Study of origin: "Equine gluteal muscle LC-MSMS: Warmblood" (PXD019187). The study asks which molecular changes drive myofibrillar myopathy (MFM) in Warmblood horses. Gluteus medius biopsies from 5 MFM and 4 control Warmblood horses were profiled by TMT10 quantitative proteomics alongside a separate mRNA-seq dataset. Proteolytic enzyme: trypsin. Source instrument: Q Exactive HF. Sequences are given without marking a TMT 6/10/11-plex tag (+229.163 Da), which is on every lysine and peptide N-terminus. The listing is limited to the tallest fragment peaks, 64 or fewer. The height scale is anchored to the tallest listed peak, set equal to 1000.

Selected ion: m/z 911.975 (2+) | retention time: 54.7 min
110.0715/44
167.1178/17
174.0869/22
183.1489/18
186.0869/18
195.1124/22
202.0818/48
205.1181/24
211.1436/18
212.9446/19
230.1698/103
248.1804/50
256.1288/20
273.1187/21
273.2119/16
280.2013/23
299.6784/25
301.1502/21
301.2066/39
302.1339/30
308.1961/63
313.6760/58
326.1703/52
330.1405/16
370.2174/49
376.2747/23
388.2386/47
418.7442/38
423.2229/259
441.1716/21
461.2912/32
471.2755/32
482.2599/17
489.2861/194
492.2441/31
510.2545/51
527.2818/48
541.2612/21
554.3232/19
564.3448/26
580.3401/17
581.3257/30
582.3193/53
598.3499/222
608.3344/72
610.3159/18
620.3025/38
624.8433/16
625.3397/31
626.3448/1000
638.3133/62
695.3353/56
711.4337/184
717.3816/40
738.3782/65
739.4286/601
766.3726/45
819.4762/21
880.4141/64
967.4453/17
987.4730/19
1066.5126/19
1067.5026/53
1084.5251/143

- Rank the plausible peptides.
  ASTHIPPLDSQGANSV [99%]

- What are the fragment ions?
  110.07 (imm. H) | 167.12 (internal PP-28) | 174.09 (internal NS-28) | 183.15 (internal IP-28) | 186.09 (internal QG) | 195.11 (internal PP) | 202.08 (internal NS) | 205.12 (y2) | 211.14 (internal IP) | 230.17 (intact tag) | 273.12 (internal SQG) | 273.21 (a1) | 301.15 (y3-18) | 301.21 (b1) | 302.13 (y3-17) | 308.20 (internal IPP) | 326.17 (internal PLD) | 330.14 (internal GANS) | 388.24 (b2) | 423.22 (internal PPLD) | 461.29 (a3) | 471.28 (b3-18) | 489.29 (b3) | 510.25 (internal PPLDS) | 541.26 (internal PLDSQ) | 581.33 (b9^2+) | 598.35 (a4) | 608.33 (b4-18) | 624.84 (b10^2+) | 626.34 (b4) | 638.31 (internal PPLDSQ) | 711.43 (a5) | 717.38 (b12^2+) | 739.43 (b5) | 987.47 (y10) | 1066.51 (y11-18) | 1067.50 (y11-17) | 1084.53 (y11)

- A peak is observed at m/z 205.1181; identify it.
  For m/z 205.1181, the assignment is y2: the last 2 residues (SV), charge 1+.